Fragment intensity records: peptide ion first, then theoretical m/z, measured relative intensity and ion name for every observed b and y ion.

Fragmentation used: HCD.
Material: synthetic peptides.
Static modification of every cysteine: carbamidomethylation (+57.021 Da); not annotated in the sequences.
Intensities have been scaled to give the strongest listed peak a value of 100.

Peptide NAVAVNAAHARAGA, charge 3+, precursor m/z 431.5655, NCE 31
147.076 9 y_2
186.087 59 b_2
285.156 45 b_3
291.659 10 y_6++
356.193 16 b_4
362.696 13 y_8++
419.718 74 y_9++
445.252 21 y_5
460.241 8 b_10++
469.252 55 y_10++
504.770 100 y_11++
554.305 35 y_12++
582.311 60 y_6
589.823 11 y_13++
653.348 50 y_7
724.385 37 y_8
838.428 61 y_9
937.496 9 y_10

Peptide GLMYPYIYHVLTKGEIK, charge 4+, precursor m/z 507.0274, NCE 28
147.113 10 y_1
171.113 19 b_2
260.197 14 y_2
302.153 9 b_3
444.282 2 y_8++
446.261 6 y_4
512.811 8 y_9++
520.964 100 y_13+++
574.356 3 y_5
575.319 22 y_14+++
594.343 15 y_10++
650.885 21 y_11++
675.404 8 y_6
732.417 27 y_12++
780.943 93 y_13++
788.488 15 y_7
838.417 1 b_7
862.475 6 y_14++
887.556 8 y_8
1024.615 5 y_9
1187.678 4 y_10

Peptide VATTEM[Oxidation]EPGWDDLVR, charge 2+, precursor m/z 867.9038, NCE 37
171.113 15 b_2
175.119 14 y_1
272.160 4 b_3
274.187 4 y_2
387.271 20 y_3
479.243 5 y_8++
502.298 21 y_4
617.325 10 y_5
803.405 5 y_6
860.426 11 y_7
957.479 100 y_8
1086.521 12 y_9
1233.557 5 y_10
1362.599 2 y_11
1463.647 1 y_12

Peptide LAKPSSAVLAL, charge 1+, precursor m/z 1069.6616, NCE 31
313.223 5 b_3
410.276 7 b_4
497.308 7 b_5
584.340 12 b_6
655.377 38 b_7
754.446 100 b_8
757.445 43 y_8
867.530 66 b_9
885.540 27 y_9
938.567 58 b_10
956.578 5 y_10

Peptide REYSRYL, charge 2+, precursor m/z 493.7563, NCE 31
132.102 23 y_1
286.151 11 b_2
295.165 33 y_2
346.677 100 b_5++
428.209 15 b_6++
449.214 27 b_3
536.246 23 b_4
538.298 22 y_4
701.362 58 y_5
830.404 55 y_6

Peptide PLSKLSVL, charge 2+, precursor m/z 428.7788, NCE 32
132.102 100 y_1
211.144 50 b_2
231.170 20 y_2
270.181 20 b_5++
298.176 34 b_3
313.697 17 b_6++
363.231 17 b_7++
426.271 29 b_4
431.286 11 y_4
539.355 16 b_5
626.387 21 b_6
646.413 84 y_6
725.456 14 b_7
759.497 40 y_7

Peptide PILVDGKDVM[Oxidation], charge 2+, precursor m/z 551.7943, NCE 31
166.053 13 y_1
211.144 100 b_2
265.122 6 y_2
283.136 4 y_5++
324.228 42 b_3
380.149 2 y_3
423.297 5 b_4
508.244 7 y_4
538.324 3 b_5
565.265 23 y_5
680.292 45 y_6
779.360 48 y_7
838.467 4 b_8
892.444 82 y_8
937.535 4 b_9
1005.529 14 y_9

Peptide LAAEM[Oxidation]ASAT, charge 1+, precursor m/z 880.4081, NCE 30
185.128 53 b_2
191.103 9 y_2
256.166 63 b_3
385.208 90 b_4
496.207 55 y_5
532.244 100 b_5
603.281 81 b_6
690.313 69 b_7
761.350 40 b_8

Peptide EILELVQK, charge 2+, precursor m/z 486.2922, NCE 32
147.113 10 y_1
243.134 86 b_2
275.171 11 y_2
308.687 1 y_5++
356.218 14 b_3
365.229 5 y_6++
374.240 10 y_3
487.324 20 y_4
598.345 6 b_5
616.366 53 y_5
729.451 100 y_6

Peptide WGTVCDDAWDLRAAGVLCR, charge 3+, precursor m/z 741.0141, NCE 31
175.119 7 y_1
244.108 11 b_2
345.156 14 b_3
448.234 2 y_3
451.753 3 y_8++
508.295 66 y_9++
565.809 8 y_10++
604.324 4 y_5
658.848 9 y_11++
675.361 3 y_6
694.367 33 y_12++
746.398 4 y_7
751.880 27 y_13++
809.394 33 y_14++
889.409 100 y_15++
938.943 43 y_16++
943.946 3 b_17++
989.467 26 y_17++
1015.583 4 y_9
1017.978 56 y_18++

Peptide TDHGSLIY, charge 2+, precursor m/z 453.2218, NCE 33
182.081 100 y_1
295.165 5 y_2
354.141 13 b_3
411.162 13 b_4
498.194 47 b_5
611.278 80 b_6
724.362 17 b_7

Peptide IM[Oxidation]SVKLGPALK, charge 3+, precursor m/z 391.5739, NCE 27
147.113 24 y_1
214.647 9 y_4++
260.197 14 y_2
261.127 14 b_2
299.700 2 y_6++
331.234 5 y_3
344.707 4 b_6++
348.159 8 b_3
363.747 19 y_7++
373.217 2 b_7++
413.281 7 y_8++
428.287 24 y_4
447.227 6 b_4
456.797 56 y_9++
485.308 56 y_5
530.315 100 y_10++
575.322 6 b_5
598.392 41 y_6
726.487 27 y_7
825.556 5 y_8
912.588 3 y_9
913.518 8 b_9

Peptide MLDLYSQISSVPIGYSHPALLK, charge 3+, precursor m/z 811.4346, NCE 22
245.132 25 b_2
360.159 50 b_3
598.345 75 y_11++
636.306 25 b_5
734.912 50 y_14++
791.454 50 y_15++
898.999 100 y_17++
980.531 75 y_18++
1094.586 50 y_20++
1195.683 50 y_11

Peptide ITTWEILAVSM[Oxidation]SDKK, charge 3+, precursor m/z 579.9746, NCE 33
147.113 56 y_1
215.139 65 b_2
275.208 44 y_2
356.171 7 y_6++
390.235 5 y_3
405.705 6 y_7++
441.223 13 y_8++
477.267 12 y_4
497.766 12 y_9++
502.266 8 b_4
554.308 18 y_10++
618.829 25 y_11++
624.302 18 y_5
631.309 19 b_5
711.334 79 y_6
711.869 34 y_12++
744.393 10 b_6
762.392 45 y_13++
810.403 60 y_7
812.916 28 y_14++
881.440 100 y_8
994.524 69 y_9
1107.608 32 y_10
1236.650 24 y_11